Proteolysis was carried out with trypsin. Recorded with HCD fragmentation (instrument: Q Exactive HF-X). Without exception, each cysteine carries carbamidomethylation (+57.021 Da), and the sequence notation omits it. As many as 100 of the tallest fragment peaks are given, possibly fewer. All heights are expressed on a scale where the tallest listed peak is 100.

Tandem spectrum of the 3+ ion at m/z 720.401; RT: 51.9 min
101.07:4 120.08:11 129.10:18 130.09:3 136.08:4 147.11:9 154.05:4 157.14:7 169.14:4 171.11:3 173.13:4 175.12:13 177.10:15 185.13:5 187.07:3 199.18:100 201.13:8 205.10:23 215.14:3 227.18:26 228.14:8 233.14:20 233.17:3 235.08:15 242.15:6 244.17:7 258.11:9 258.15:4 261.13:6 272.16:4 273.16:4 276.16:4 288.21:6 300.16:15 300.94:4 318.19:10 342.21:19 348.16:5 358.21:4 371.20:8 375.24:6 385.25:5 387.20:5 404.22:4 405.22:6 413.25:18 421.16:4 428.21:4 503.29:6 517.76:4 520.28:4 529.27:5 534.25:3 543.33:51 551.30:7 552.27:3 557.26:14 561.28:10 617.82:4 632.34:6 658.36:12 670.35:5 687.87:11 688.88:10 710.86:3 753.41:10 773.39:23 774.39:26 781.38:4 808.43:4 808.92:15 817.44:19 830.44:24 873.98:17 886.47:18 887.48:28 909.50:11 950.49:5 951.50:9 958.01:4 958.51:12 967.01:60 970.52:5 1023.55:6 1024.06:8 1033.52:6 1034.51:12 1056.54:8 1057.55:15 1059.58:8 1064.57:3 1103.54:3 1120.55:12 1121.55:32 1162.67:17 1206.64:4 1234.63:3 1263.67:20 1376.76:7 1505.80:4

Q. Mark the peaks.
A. imm. Q = 101.07, imm. F = 120.08, y1-H2O = 129.10, y1-NH3 = 130.09, y1 = 147.11, internal AI-CO = 157.14, internal IG = 171.11, internal GF-CO = 177.10, internal AI = 185.13, internal DA = 187.07, a2 = 199.18, internal GF = 205.10, b2 = 227.18, internal VQ = 228.14, internal IQ = 242.15, internal QE = 258.11, y2-H2O = 258.15, y2 = 276.16, internal IDA = 300.16, internal IGF = 318.19, b3 = 342.21, internal IQE = 371.20, a4 = 385.25, y3 = 404.22, b4 = 413.25, y4 = 503.29, y11 2+ = 632.34, y12 2+ = 688.88, y13 2+ = 753.41, y14-H2O 2+ = 808.43, y14-NH3 2+ = 808.92, y14 2+ = 817.44, y7 = 830.44, y15 2+ = 873.98, y16 2+ = 909.50, y17-H2O 2+ = 958.01, y17 2+ = 967.01, y18 2+ = 1023.55, y18 2+ isotope = 1024.06, y9 = 1059.58, y10 = 1206.64, y11 = 1263.67, y12 = 1376.76, y13 = 1505.80

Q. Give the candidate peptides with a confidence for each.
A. LIDAIQEIGFTKPTEVQEK, near certain

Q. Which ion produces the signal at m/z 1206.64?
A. That's y10 at m/z 1206.64, in other words the last 10 residues (FTKPTEVQEK), charge 1+.

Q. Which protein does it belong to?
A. DEAD-box ATP-dependent RNA helicase CshB (cshB, A0AAW9K4T5, Carnobacterium maltaromaticum), residues 14 to 32.

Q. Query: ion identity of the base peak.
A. The identity of the m/z 199.18 peak is a2: the first 2 residues (LI), charge 1+, minus CO.

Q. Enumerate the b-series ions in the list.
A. b2, b3 and b4.